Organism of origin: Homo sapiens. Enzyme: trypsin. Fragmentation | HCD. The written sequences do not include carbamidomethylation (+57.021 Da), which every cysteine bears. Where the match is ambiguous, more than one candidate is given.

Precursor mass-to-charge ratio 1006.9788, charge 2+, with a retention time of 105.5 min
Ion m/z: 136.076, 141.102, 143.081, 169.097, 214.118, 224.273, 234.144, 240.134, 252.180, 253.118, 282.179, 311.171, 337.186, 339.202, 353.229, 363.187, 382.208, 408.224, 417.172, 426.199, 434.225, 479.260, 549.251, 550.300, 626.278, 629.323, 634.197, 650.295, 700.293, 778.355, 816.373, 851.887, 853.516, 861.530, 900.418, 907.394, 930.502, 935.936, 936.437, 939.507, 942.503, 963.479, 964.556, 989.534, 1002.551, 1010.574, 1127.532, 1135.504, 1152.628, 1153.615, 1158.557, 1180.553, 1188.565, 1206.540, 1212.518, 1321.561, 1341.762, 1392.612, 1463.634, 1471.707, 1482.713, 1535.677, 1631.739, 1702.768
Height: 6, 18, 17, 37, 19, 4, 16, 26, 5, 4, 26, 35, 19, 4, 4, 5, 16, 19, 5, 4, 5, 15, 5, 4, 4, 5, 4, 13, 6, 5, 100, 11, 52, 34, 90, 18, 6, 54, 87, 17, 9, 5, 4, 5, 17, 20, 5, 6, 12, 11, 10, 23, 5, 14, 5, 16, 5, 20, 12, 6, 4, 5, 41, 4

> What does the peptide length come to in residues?
20 residues in total.

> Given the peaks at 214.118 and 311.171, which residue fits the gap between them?
The match is proline (P): gap 97.053, residue mass 97.053.

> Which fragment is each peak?
m/z 141.102: internal-AP-CO
m/z 143.081: b1
m/z 169.097: internal-AP
m/z 214.118: b2
m/z 234.144: y2
m/z 240.134: internal-APA
m/z 311.171: b3
m/z 337.186: internal-APAP
m/z 363.187: y3
m/z 382.208: b4
m/z 408.224: internal-PAPAA
m/z 426.199: internal-PAAAD
m/z 434.225: y4
m/z 479.260: b5
m/z 549.251: y5
m/z 550.300: b6
m/z 650.295: y6
m/z 778.355: y7
m/z 816.373: y16(2+)
m/z 851.887: y17(2+)
m/z 900.418: y18(2+)
m/z 907.394: y8
m/z 935.936: y19(2+)
m/z 936.437: y19(2+)+i
m/z 1135.504: y10
m/z 1206.540: y11
m/z 1321.561: y12
m/z 1392.612: y13
m/z 1463.634: y14
m/z 1631.739: y16
m/z 1702.768: y17

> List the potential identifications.
[Carbamyl]-VAPAPAAADAEVEQTDAESK
Probability correct: 99%
Could also be: -

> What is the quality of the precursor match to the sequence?
The error is +4.8 ppm, given a calculated m/z of 1006.9740.

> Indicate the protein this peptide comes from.
A-kinase anchor protein 8 (AKAP8, O43823), residues 667 to 686.

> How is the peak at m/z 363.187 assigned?
The m/z 363.187 peak is y3, meaning the last 3 residues (ESK), charge 1+.